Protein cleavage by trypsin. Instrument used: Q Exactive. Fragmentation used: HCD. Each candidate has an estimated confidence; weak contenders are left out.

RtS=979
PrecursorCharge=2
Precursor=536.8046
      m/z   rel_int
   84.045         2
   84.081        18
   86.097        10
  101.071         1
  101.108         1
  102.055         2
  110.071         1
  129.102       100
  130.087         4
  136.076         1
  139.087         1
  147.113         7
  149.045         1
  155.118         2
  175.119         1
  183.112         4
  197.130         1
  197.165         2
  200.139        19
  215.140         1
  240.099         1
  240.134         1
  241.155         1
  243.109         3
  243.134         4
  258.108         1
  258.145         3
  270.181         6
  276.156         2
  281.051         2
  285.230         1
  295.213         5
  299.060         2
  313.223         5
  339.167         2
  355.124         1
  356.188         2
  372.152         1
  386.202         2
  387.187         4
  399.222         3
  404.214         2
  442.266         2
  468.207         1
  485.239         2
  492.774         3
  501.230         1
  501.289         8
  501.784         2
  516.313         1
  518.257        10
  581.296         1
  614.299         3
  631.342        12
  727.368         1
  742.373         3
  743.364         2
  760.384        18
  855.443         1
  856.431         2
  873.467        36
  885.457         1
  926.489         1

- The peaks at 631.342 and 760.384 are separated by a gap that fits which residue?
  The gap equals 129.042 and corresponds to glutamate (E), which has a residue mass of 129.043.

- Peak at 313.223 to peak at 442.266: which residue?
  Here the gap is 129.043, a match for glutamate (E) with its residue mass of 129.043.

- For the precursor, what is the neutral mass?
  Mass (neutral) 1071.595 Da, computed as (m/z − 1.00728) × 2.

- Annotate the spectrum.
  147.113,y1+
276.156,y2+
404.214,y3+
518.257,y4+
631.342,y5+
760.384,y6+
873.467,y7+
501.289,y8++
200.139,b2+
313.223,b3+
442.266,b4+
926.489,b8+
129.102,y1-H2O+
130.087,y1-NH3+
258.145,y2-H2O+
386.202,y3-H2O+
387.187,y3-NH3+
501.230,y4-NH3+
742.373,y6-H2O+
743.364,y6-NH3+
492.774,y8-NH3++
183.112,b2-NH3+
295.213,b3-H2O+
285.230,a3+
215.140,int LE-CO
240.099,int QE-H2O
243.109,int NQ
243.134,int LE
258.108,int QE
372.152,int NQE
485.239,int EINQ
84.045,imm E-H2O
84.081,imm K-NH3
86.097,imm L/I
101.071,imm Q
101.108,imm K
102.055,imm E

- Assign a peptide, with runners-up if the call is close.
  AKLEINQEK [high]

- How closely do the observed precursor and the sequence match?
  Theory gives m/z 536.8035; the error is then +2.1 ppm.